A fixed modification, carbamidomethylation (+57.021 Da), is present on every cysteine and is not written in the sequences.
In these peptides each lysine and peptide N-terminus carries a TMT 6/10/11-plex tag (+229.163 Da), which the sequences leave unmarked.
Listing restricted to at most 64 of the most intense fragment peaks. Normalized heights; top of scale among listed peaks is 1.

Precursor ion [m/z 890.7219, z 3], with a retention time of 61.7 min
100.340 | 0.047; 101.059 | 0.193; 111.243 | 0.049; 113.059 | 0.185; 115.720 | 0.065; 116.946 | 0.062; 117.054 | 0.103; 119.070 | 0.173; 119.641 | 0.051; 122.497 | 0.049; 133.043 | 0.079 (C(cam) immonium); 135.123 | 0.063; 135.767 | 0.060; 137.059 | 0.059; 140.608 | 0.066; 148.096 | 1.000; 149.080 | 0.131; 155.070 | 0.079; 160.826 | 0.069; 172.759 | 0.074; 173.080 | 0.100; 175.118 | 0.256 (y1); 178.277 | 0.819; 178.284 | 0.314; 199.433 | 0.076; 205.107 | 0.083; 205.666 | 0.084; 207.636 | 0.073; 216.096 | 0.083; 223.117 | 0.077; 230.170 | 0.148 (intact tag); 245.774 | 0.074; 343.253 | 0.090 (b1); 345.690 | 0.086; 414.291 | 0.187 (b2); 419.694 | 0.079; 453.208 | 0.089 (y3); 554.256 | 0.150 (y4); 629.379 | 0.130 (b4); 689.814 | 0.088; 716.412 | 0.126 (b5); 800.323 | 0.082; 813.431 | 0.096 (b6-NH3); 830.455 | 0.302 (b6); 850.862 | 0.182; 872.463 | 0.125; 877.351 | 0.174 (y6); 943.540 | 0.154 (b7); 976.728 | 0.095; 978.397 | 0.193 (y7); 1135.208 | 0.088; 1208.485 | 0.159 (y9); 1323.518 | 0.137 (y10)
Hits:
  IASQSNLCDEDTETCYTYDR - 99%
Precursor error: +0.5 ppm | Explained intensity: 32% | Cleavages seen: 13 of 19 | Neutral mass: 2669.144 Da | Order not shown by the fragments: S3-Q4, C8-E10, T12-E13, C15-Y16, Y18-D19

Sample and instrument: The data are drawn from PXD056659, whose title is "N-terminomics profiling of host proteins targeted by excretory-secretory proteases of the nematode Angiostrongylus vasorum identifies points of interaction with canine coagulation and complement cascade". The study covers Canis lupus familiaris and Angiostrongylus vasorum. Proteins were digested with trypsin. Instrument used: Orbitrap Fusion Lumos. Fragmentation used: HCD.